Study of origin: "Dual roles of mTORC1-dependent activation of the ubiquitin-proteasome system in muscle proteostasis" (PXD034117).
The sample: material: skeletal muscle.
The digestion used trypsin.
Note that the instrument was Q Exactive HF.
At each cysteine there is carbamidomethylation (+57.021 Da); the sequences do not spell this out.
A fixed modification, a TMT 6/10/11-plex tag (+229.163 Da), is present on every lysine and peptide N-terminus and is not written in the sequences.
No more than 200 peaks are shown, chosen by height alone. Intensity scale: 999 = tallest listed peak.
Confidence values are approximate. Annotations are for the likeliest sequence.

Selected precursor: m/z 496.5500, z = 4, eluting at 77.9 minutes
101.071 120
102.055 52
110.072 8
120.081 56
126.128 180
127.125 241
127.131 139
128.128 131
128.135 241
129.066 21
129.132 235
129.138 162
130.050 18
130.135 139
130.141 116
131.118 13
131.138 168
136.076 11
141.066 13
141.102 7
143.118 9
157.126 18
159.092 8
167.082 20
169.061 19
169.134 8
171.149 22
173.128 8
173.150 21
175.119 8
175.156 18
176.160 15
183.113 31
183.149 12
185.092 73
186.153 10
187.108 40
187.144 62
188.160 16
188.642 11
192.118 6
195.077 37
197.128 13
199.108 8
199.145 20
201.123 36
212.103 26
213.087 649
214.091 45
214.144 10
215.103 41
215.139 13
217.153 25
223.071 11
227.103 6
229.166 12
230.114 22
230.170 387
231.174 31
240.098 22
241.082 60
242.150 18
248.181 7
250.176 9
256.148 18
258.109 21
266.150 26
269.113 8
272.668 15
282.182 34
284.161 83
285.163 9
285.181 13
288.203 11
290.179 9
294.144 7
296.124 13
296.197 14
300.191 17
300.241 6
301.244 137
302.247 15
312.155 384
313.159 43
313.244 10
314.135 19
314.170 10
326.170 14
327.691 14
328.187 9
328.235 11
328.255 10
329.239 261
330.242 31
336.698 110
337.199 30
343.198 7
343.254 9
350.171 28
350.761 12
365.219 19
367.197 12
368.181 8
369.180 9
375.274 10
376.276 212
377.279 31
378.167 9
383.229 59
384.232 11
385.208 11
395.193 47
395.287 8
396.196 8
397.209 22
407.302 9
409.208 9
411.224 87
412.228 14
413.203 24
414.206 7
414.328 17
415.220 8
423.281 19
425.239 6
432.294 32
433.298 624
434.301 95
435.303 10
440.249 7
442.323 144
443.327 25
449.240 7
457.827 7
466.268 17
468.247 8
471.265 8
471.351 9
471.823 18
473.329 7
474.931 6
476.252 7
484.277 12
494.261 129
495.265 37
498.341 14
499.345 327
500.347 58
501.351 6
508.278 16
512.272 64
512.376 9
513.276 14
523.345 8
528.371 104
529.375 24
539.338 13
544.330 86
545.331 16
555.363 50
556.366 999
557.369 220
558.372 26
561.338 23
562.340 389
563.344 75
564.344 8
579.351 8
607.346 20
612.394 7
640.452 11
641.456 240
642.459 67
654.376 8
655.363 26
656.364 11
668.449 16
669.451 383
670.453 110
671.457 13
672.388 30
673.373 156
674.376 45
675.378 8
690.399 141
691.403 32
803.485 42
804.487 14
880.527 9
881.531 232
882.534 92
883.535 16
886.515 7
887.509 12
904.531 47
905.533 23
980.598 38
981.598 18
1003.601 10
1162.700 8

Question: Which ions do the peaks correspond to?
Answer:
376.276	y1+
188.642	y1++
433.298	y2+
217.153	y2++
562.340	y3+
690.399	y4+
803.485	y5+
904.531	y6+
1003.601	y7+
329.239	b1+
442.323	b2+
499.345	b3+
556.366	b4+
669.451	b5+
881.531	b7+
980.598	b8+
544.330	y3-H2O+
272.668	y3-H2O++
672.388	y4-H2O+
673.373	y4-NH3+
336.698	y4-H2O++
886.515	y6-H2O+
887.509	y6-NH3+
1162.700	b10-H2O+
301.244	a1+
414.328	a2+
471.351	a3+
528.371	a4+
641.456	a5+
171.149	internal-VV-CO
173.128	internal-VT-CO
183.113	internal-VT-H2O
185.092	internal-PD-CO
187.108	internal-DV-CO
187.144	internal-TI-CO
197.128	internal-TI-H2O
199.145	internal-VV
201.123	internal-VT
213.087	internal-PD
215.103	internal-DV
215.139	internal-TI
230.114	internal-QE-CO
240.098	internal-QE-H2O
242.150	internal-IQ
258.109	internal-QE
282.182	internal-VVT-H2O
300.191	internal-VVT
312.155	internal-PDV
314.170	internal-DVV
326.170	internal-LPD
343.198	internal-TIQ
411.224	internal-PDVV
415.220	internal-DVVT
425.239	internal-LPDV
512.272	internal-PDVVT
101.071	immonium Q
102.055	immonium E
230.170	cleaved tag
126.128	reporter
127.125	reporter
127.131	reporter
128.128	reporter
128.135	reporter
129.132	reporter
129.138	reporter
130.135	reporter
130.141	reporter
131.138	reporter
214.091	internal-PD iso1
231.174	cleaved tag iso1
302.247	a1+ iso1
313.159	internal-PDV iso1
330.242	b1+ iso1
337.199	y4-H2O++ iso1
377.279	y1+ iso1
412.228	internal-PDVV iso1
434.301	y2+ iso1
435.303	y2+ iso2
443.327	b2+ iso1
500.347	b3+ iso1
501.351	b3+ iso2
513.276	internal-PDVVT iso1
529.375	a4+ iso1
545.331	y3-H2O+ iso1
557.369	b4+ iso1
558.372	b4+ iso2
563.344	y3+ iso1
564.344	y3+ iso2
642.459	a5+ iso1
670.453	b5+ iso1
671.457	b5+ iso2
674.376	y4-NH3+ iso1
675.378	y4-NH3+ iso2
691.403	y4+ iso1
804.487	y5+ iso1
882.534	b7+ iso1
883.535	b7+ iso2
905.533	y6+ iso1
981.598	b8+ iso1

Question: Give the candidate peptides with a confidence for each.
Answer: VLGGLPDVVTIQEGK
Conf.: probable, 90%

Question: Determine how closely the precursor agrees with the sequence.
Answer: -5.5 ppm, based on a calculated m/z of 496.5527.

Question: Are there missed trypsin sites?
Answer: It has none.

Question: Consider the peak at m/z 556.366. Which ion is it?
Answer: The peak at m/z 556.366 is the ion b4+, which here means the first 4 residues (VLGG), charge 1+.